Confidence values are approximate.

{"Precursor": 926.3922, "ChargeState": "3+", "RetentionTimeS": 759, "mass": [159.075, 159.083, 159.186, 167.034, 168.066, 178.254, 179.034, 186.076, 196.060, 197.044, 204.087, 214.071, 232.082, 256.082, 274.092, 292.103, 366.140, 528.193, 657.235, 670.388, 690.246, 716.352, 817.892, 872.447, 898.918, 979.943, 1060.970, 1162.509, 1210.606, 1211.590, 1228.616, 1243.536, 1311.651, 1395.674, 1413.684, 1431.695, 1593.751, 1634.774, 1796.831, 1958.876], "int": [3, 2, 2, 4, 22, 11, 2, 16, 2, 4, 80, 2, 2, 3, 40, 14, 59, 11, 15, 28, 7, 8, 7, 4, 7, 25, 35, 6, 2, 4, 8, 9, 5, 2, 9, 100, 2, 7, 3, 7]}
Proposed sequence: EN[Glycan:HexNAc3Hex4NeuAc1]ISDPTSPLR [very likely, 90%]
PTMs: an N-glycan of composition HexNAc3Hex4NeuAc1 on N2
Calculated monoisotopic mass: 2776.1544 Da
Explained intensity: 86%
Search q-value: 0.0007
Measured neutral mass: 2776.155 Da
Peak identities: 168.066 HexNAc-2H2O | 186.076 HexNAc-H2O | 204.087 HexNAc | 274.092 NeuAc-H2O | 292.103 NeuAc | 366.140 HexHexNAc | 528.193 Hex2HexNAc | 657.235 HexHexNAcNeuAc | 670.388 y6 | 716.352 Y1^2 | 817.892 Y2^2 | 872.447 y8 | 898.918 Y3^2 | 979.943 Y4^2 | 1060.970 Y5^2 | 1228.616 Y0 | 1431.695 Y1 | 1634.774 Y2 | 1796.831 Y3 | 1958.876 Y4

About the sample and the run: organism=Homo sapiens. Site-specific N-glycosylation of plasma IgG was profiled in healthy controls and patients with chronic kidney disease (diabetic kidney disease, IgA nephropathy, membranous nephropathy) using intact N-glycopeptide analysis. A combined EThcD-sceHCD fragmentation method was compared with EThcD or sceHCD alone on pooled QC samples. enzyme=trypsin. For these measurements the instrument was Orbitrap Fusion Lumos and fragmentation was done by HCD.